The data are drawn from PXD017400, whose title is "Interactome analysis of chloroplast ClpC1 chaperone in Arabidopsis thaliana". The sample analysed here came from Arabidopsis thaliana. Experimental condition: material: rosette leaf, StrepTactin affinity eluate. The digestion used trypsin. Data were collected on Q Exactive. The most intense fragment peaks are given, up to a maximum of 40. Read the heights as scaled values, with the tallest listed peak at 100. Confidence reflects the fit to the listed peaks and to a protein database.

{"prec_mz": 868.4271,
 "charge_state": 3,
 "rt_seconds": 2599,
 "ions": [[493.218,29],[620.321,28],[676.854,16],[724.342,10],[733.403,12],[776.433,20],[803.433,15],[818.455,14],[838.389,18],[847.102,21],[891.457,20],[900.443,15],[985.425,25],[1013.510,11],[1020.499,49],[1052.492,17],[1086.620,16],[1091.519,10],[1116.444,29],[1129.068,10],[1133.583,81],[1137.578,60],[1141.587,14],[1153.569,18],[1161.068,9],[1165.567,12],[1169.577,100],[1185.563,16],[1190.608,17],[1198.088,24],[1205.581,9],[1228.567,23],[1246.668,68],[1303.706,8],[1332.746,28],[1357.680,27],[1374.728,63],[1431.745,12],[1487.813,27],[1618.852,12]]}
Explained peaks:
mz,ion
1169.577,y20++
1133.583,y10
1246.668,y11
1374.728,y12
1137.578,y20-CH4SO++
1020.499,y9
493.218,b8++
1487.813,y13
985.425,b8
891.457,y8
776.433,y7
838.389,b7
1185.563,b20++
1618.852,y14
724.342,b6
1161.068,y20-NH3++
Possible identities:
1) (cam)-AHPDVFNM(ox)MLQILEDGRLTDSK	30%
2) AH(cam)PDVFNM(ox)MLQILEDGRLTDSK	30%
3) AHPD(cam)VFNM(ox)MLQILEDGRLTDSK	10%
The peaks do not settle the modification site.
Observed mass: 2602.259 Da